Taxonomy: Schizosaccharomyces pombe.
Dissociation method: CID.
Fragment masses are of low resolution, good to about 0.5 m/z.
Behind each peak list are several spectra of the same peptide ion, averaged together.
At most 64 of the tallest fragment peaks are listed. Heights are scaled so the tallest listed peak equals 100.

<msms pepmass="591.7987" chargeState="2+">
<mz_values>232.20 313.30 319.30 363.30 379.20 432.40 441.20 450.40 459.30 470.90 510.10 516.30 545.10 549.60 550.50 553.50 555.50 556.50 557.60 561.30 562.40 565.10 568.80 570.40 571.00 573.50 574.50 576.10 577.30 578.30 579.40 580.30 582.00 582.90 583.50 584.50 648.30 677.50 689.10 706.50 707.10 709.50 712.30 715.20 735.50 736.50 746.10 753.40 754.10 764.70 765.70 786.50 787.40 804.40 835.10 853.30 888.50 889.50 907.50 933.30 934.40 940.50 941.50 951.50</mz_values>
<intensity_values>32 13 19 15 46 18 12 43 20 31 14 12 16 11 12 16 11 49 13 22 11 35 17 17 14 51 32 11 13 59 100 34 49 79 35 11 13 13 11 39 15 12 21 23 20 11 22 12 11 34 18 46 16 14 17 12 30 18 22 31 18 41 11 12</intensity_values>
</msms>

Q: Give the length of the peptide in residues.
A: The peptide is 10 residues long.

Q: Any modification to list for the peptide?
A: Nope.

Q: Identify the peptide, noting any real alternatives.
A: EISFQQAFGR, 99%

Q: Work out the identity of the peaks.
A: y2 232.20, y3 379.20, y4 450.40, b4-H2O 459.30, y8++ 470.90, y5-NH3 561.30, y5 578.30, precursor-H2O++ 582.90, y6 706.50, b7 804.40, y8 940.50, y8 13C 941.50, b8 951.50

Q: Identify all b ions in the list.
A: b7 and b8.

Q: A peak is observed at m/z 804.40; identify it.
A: That's b7 at m/z 804.40, in other words the first 7 residues (EISFQQA), charge 1+.

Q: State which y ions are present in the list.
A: y2, y3, y4, y5, y6 and y8.

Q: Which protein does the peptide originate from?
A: Serine/threonine-protein kinase tor2 (tor2, Q9Y7K2), residues 1869 to 1878.